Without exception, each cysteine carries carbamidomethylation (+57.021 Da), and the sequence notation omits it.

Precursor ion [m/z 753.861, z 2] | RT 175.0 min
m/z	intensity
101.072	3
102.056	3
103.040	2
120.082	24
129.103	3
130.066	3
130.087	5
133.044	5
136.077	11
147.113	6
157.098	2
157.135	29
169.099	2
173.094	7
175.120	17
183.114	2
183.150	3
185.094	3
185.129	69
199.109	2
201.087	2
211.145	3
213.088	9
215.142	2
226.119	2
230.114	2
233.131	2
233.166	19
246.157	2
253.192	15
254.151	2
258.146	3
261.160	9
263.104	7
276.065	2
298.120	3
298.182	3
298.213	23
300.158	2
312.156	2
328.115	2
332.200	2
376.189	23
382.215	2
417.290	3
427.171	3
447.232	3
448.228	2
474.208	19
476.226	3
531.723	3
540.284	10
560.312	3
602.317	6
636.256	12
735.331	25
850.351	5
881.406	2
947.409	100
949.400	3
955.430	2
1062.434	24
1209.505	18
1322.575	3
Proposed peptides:
  LALFN[+0.9840]PDVCWDR | almost certain, 99%
Monoisotopic mass: 1505.6973 Da | Backbone bonds with an ion: 9 of 11 | Source protein: Cytochrome c oxidase subunit NDUFA4 (NDUFA4, O00483) | Protein positions: 36-47 | Precursor neutral mass: 1505.707 Da | Order not shown by the fragments: L1-A2, W10-D11
Peak annotations: Imm-F (120.082) | Imm-C(cam) (133.044) | a2 (157.135) | y1 (175.120) | int N[+0.9840]P-CO (185.094) | b2 (185.129) | int N[+0.9840]P (213.088) | int LF-CO (233.166) | int LF (261.160) | int FN[+0.9840] (263.104) | b3 (298.213) | int PDV (312.156) | int N[+0.9840]PD (328.115) | int ALF (332.200) | int LFN[+0.9840] (376.189) | y7^2+ (474.208) | y3 (476.226) | y8^2+ (531.723) | b5 (560.312) | y4 (636.256) | y5 (735.331) | y6 (850.351) | y7 (947.409) | y8 (1062.434) | y9 (1209.505) | y10 (1322.575)

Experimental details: Derived from Homo sapiens. Sample conditions: method: Q Exactive, LC-MS/MS. Proteolytic enzyme: trypsin. Spectra were acquired by HCD fragmentation.